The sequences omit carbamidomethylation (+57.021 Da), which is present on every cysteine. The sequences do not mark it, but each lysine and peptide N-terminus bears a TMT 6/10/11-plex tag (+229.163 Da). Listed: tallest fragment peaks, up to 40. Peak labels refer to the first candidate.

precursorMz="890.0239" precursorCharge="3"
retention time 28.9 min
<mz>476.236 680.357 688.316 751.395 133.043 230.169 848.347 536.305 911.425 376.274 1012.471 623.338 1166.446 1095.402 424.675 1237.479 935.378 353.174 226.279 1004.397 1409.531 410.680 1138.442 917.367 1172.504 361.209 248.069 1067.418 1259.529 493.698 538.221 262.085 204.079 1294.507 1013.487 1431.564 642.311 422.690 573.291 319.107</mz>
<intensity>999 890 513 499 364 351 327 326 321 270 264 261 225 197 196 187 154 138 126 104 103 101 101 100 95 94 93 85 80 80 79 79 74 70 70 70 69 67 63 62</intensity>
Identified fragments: 376.274 y(1), 536.305 y(2), 623.338 y(3), 680.357 y(4), 751.395 y(5), 911.425 y(6), 1012.471 y(7), 1172.504 y(8), 1259.529 y(9), 361.209 b(1), 476.236 b(2), 573.291 b(3), 688.316 b(4), 848.347 b(5), 935.378 b(6), 1095.402 b(7), 1166.446 b(8), 1237.479 b(9), 1294.507 b(10), 1409.531 b(11), 917.367 b(6)-H2O, 1067.418 a(7), 1138.442 a(8), 248.069 internal-CS, 262.085 internal-CT, 319.107 internal-SCA, 133.043 Imm-C(cam), 230.169 cleaved tag
Call: MDPN(deam)CSCAAGDSCTCAGSCK - 0.99
Precursor mass error: -2.6 ppm; Bond coverage: 19 of 19; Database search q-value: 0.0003; Precursor neutral mass: 2667.050 Da; Order taken from the database: none

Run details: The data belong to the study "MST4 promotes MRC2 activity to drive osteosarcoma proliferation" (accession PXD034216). Organism(s): Homo sapiens. Recorded for this sample: strain: SaOS-2; material: osteosarcoma cells; tmt mix: MST4 overexpression and empty vector control, three replicates each. Digested with trypsin. Instrument used: Orbitrap Fusion. Fragmentation used: HCD.